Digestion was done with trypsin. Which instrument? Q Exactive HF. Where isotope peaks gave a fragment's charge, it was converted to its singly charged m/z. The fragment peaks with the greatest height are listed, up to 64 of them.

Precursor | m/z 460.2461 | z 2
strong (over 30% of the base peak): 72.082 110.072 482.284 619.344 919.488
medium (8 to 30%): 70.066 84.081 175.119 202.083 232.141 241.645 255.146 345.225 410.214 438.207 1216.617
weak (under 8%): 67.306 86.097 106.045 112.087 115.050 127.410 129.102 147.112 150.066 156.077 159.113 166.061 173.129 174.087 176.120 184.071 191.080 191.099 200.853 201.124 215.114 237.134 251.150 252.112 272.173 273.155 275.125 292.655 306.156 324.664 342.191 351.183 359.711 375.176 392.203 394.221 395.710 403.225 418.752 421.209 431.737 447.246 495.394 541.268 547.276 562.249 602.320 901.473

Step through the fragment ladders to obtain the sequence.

Charge 2+ and m/z 460.2461 put the neutral mass of the precursor at 918.478 Da.

Here is the y series, read from the C-terminus and starting from water plus a proton (19.018):
y1 175.119: +156.101 = R
y2 232.141: +57.022 = G
y3 345.225: +113.084 = L/I
y4 482.284: +137.059 = H
y5 619.344: +137.060 = H
From: last y ion; to: whole peptide (MH+); difference: 300.14 = a mass that would fit H + Y, or N + W

Reading the b ions from the N-terminus, with a proton (1.007) as the start:
b 115.050: +114.043 = tentatively N, or G + G
b 202.083: +87.033 = S
b 438.207: +236.124 = a mass that would fit H + V

Between the cleavages of b 202.083 and y 619.344, by the precursor mass: 99.07 = V

These singly charged ions give only part of the sequence: (114.043 Da)SVHHLGR. Read L as L or I.

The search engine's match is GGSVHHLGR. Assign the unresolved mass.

114.043 = GG (calculated 114.043)
Total: 918.478 Da calculated, 918.478 Da from the precursor.

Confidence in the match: secure, 99%
Identified fragments: imm. V = 72.082, imm. L/I = 86.097, imm. H = 110.072, imm. R-NH3 = 112.087, b2 = 115.050, a3 = 174.087, y1 = 175.119, y1 13C = 176.120, b3-H2O = 184.071, b3 = 202.083, y2-NH3 = 215.114, y2 = 232.141, int(VH) = 237.134, y4++ = 241.645, int(HL) = 251.150, int(HH) = 275.125, y3 = 345.225, y6++ = 359.711, y7-H2O++ = 394.221, y7++ = 403.225, a5 = 410.214, y8++ = 431.737, b5 = 438.207, y4 = 482.284, y5-NH3 = 602.320, y5 = 619.344, p = 919.488